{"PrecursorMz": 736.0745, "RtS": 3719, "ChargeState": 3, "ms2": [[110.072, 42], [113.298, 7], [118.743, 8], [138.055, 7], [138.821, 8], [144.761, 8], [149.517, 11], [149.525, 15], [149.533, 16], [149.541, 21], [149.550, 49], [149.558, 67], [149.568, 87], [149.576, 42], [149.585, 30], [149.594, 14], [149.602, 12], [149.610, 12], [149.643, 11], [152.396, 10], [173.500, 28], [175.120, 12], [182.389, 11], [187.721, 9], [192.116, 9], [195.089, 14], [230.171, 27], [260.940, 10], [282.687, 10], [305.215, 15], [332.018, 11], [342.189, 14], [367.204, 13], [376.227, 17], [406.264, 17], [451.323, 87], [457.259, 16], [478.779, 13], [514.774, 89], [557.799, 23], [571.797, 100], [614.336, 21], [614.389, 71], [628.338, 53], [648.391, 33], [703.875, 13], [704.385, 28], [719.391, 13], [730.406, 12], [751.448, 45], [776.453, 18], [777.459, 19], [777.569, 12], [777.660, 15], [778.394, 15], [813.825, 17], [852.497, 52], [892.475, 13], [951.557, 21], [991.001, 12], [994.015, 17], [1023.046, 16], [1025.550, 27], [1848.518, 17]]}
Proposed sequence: (+304.21)-TLEQHDNIVTHYK(+304.21)
Reliability: near certain
Modified residues: a TMTpro tag on the N-terminus and a TMTpro tag on K13
Chemical formula: C86[13C]14H158N22[15N]4O29
Calculated monoisotopic mass: 2205.2039 Da
Mass error: -1.0 ppm
Intensity explained: 45%
Bonds covered: 11 of 12
Protein's organism: Mus musculus
Observed mass: 2205.202 Da
Assignments:
m/z 110.072: Imm-H
m/z 305.215: whole tag
m/z 376.227: y3²⁺
m/z 406.264: b1
m/z 451.323: y1
m/z 457.259: b5²⁺
m/z 514.774: b6²⁺
m/z 571.797: b7²⁺
m/z 614.389: y2
m/z 628.338: b8²⁺
m/z 648.391: b3
m/z 719.391: b10-H2O²⁺
m/z 730.406: precursor-NH3³⁺
m/z 751.448: y3
m/z 776.453: b4
m/z 852.497: y4
m/z 892.475: y12-NH3²⁺
m/z 951.557: y5

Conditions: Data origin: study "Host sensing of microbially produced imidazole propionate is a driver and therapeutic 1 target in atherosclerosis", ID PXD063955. The sample was sourced from Mus musculus. Cleavage enzyme: trypsin. Measured on Orbitrap Fusion (HCD).